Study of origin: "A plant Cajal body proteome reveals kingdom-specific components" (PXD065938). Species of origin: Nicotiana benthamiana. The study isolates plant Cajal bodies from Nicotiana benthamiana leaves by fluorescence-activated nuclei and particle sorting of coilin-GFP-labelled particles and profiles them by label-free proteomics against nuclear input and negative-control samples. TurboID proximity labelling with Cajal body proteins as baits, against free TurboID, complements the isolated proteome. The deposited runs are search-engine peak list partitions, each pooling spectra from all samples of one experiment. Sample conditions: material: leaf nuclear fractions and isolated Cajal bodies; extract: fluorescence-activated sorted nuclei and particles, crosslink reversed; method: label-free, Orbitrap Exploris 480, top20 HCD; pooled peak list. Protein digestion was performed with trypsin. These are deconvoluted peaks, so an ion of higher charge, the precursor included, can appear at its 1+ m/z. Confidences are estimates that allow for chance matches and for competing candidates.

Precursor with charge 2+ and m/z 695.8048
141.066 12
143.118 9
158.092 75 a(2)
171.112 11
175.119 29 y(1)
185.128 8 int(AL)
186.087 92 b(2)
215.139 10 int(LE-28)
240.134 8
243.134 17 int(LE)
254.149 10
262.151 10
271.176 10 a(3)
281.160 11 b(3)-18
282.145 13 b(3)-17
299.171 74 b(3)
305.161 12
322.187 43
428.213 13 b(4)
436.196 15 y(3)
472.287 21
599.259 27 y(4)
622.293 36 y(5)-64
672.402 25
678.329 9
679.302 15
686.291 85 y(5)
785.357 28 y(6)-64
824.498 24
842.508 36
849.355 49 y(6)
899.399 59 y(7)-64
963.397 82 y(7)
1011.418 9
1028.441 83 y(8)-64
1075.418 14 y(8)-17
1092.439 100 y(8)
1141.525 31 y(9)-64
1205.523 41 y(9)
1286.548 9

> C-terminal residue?
R = arginine.

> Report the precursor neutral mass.
Neutral mass: 1389.595 Da; formula: (m/z − 1.00728) × 2.

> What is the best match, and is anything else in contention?
NALENYSYNM[Oxidation]R
P(correct): 0.99
Other contenders: none

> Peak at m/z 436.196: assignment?
What appears at m/z 436.196 is y(3), namely the last 3 residues (NMR), charge 1+.